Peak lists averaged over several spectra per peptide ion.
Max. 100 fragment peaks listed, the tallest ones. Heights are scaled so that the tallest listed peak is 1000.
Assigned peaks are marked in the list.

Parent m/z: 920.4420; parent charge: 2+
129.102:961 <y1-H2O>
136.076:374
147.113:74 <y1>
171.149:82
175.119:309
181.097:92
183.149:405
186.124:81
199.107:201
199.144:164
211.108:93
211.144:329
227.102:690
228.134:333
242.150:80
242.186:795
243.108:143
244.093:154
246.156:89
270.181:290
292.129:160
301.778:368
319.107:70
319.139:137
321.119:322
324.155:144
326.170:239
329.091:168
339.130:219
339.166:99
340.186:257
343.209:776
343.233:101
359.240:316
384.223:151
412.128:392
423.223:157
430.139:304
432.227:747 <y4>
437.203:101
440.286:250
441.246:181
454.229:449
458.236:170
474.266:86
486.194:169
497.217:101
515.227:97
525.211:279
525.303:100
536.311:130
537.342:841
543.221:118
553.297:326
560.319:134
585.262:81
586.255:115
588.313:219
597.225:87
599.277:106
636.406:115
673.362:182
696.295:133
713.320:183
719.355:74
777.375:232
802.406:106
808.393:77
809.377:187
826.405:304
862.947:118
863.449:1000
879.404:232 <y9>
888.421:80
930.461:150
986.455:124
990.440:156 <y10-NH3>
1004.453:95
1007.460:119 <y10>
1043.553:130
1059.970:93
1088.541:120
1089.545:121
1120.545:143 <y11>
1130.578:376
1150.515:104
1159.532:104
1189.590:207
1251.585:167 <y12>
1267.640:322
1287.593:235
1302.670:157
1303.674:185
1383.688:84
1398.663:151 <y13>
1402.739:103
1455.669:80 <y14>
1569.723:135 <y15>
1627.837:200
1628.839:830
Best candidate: (cm)-VINGFMIQGGGFEPGMK, probability 90%
Mods: carboxymethylation on the N-terminus; Calculated monoisotopic mass: 1838.8695 Da; Matched intensity: 13%; Cleavages seen: 9 of 16; Order taken from the database: V1-I2, G9-E13, P14-M16

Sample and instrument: This sample is of Escherichia coli origin. Which fragmentation method? HCD.